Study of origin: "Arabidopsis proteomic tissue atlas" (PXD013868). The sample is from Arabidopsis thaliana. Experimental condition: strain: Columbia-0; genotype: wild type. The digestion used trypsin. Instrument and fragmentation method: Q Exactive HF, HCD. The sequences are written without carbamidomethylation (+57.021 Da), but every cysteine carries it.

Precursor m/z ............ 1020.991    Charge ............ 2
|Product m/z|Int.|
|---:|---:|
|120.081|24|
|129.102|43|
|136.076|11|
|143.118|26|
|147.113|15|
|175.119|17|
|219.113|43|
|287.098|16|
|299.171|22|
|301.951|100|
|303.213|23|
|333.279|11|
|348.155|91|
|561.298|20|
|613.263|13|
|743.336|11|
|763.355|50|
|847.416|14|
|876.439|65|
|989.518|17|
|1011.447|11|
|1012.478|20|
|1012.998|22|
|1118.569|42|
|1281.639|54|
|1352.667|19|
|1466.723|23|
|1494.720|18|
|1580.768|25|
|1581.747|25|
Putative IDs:
  FAEINNAYEILSDEEKR [0.90]
Modified residues: none
Formula: C89H137N23O32
Calculated monoisotopic mass: 2039.9800 Da
Intensity explained: 64%
Backbone bonds with an ion: 13 of 16
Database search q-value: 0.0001
Order not shown by the fragments: F1-A2, S12-D13
Matched peaks: imm. F 120.081, imm. Y 136.076, y1 175.119, b2 219.113, y2 303.213, b3 348.155, y4 561.298, b7-NH3 743.336, y6 763.355, y14++ 847.416, y7 876.439, y8 989.518, p-NH3++ 1012.478, y9 1118.569, y10 1281.639, y11 1352.667, y12 1466.723, y13 1580.768